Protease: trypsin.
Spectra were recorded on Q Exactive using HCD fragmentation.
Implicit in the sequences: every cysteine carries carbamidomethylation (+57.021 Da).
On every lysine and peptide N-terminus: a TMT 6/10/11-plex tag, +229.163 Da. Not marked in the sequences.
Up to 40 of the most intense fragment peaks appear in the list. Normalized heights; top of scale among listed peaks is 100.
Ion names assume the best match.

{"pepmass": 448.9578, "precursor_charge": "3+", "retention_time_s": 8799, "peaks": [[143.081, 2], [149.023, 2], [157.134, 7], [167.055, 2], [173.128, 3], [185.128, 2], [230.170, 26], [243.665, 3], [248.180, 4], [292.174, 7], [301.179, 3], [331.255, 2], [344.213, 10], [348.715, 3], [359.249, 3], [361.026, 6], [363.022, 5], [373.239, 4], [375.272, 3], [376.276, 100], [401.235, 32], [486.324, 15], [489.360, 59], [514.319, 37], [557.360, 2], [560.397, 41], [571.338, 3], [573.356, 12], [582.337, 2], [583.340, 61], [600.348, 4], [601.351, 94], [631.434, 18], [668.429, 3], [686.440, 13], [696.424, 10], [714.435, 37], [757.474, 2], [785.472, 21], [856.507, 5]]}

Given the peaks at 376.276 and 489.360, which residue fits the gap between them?
That is a gap of 113.084, so it matches leucine or isoleucine (L/I) (residue mass 113.084).

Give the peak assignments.
m/z 376.28: y1+
m/z 601.35: b4+
m/z 583.34: b4-H2O+
m/z 489.36: y2+
m/z 560.40: y3+
m/z 714.44: b5+
m/z 514.32: b3+
m/z 401.24: b2+
m/z 230.17: cleaved tag
m/z 785.47: b6+
m/z 631.43: y4+
m/z 486.32: a3+
m/z 686.44: a5+
m/z 573.36: a4+
m/z 696.42: b5-H2O+
m/z 344.21: b1+
m/z 157.13: int(LA-CO)
m/z 856.51: b7+
m/z 373.24: a2+
m/z 359.25: y1-NH3+
m/z 185.13: int(LA)
m/z 757.47: a6+
m/z 143.08: int(AA)

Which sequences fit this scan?
  NGLSLAALK, 99%

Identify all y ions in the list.
y1, y2, y3 and y4.

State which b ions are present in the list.
b1, b2, b3, b4, b5, b6 and b7.

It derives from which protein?
Histone H1.5 (H1-5, P16401), residues 58 to 66.